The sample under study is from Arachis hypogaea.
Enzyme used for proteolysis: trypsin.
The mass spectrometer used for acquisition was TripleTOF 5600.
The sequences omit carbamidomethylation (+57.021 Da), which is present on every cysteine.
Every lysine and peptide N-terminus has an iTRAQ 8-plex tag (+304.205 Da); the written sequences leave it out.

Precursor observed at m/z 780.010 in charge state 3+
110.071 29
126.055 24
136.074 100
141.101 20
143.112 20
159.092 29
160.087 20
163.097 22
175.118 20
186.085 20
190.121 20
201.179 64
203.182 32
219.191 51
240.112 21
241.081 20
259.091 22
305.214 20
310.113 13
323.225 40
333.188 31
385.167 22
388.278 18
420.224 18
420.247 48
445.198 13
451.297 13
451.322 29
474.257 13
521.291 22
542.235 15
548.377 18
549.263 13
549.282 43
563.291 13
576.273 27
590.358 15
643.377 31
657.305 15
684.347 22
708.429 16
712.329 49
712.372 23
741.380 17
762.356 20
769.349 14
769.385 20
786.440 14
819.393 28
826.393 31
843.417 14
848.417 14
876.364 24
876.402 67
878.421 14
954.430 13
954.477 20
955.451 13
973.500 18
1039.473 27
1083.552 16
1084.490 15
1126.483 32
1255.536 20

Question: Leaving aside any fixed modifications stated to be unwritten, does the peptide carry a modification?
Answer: No, none.

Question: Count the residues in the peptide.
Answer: Length: 18 residues.

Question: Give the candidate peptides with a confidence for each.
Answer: DEYGGQEESYGGWNESAR
Estimated probability: 0.99

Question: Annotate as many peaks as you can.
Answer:
175.12 → y1
333.19 → y3
576.27 → y5
762.36 → y6
876.40 → y8
1039.47 → y9
1126.48 → y10
1255.54 → y11
420.25 → b1
549.28 → b2
826.39 → b5
954.43 → b6
445.20 → y4-NH3
521.29 → a2
684.35 → a3
136.07 → Y immonium
159.09 → W immonium
305.21 → tag ion

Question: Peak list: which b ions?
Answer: b1, b2, b5 and b6.

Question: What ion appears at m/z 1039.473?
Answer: The ion at m/z 1039.473 is y9, corresponding to the last 9 residues (YGGWNESAR), charge 1+.

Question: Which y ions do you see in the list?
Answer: y1, y3, y5, y6, y8, y9, y10 and y11.

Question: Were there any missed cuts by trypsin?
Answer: Missed cleavages: none.